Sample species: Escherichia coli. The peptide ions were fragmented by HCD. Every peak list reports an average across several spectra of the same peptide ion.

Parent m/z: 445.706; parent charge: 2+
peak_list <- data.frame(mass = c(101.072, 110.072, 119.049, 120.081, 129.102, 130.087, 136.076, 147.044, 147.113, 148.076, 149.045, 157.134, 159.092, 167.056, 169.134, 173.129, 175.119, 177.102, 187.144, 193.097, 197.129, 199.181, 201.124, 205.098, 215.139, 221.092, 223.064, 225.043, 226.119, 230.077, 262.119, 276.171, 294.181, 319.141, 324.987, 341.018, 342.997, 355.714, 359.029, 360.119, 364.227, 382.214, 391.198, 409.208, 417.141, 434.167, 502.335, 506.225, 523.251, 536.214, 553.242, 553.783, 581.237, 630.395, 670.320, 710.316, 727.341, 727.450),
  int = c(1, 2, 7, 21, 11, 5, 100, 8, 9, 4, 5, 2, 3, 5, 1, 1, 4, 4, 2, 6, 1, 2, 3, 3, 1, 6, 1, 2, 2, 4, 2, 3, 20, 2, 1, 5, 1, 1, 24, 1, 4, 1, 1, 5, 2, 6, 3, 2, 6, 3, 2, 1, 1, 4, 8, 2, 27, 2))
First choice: YGFNDFK
Probability correct: 0.99
Runners-up: none
Modified residues: none
Elemental formula: C43H55N9O12
Bond coverage: 6 of 6
Source protein: Glucarate dehydratase (gudD, P0AES2)
Taxon: Escherichia coli
Fragment matches: 147.113 y1+ +K | 294.181 y2+ +F | 409.208 y3+ +D | 523.251 y4+ +N | 670.320 y5+ +F | 727.341 y6+ +G | 221.092 b2+ +YG | 129.102 y1-H2O+ | 130.087 y1-NH3+ | 276.171 y2-H2O+ | 391.198 y3-H2O+ | 506.225 y4-NH3+ | 710.316 y6-NH3+ | 193.097 a2+ | 177.102 int. GF-CO | 205.098 int. GF | 230.077 int. ND | 262.119 int. FN | 319.141 int. GFN | 434.167 int. GFND | 120.081 Imm-F | 136.076 Imm-Y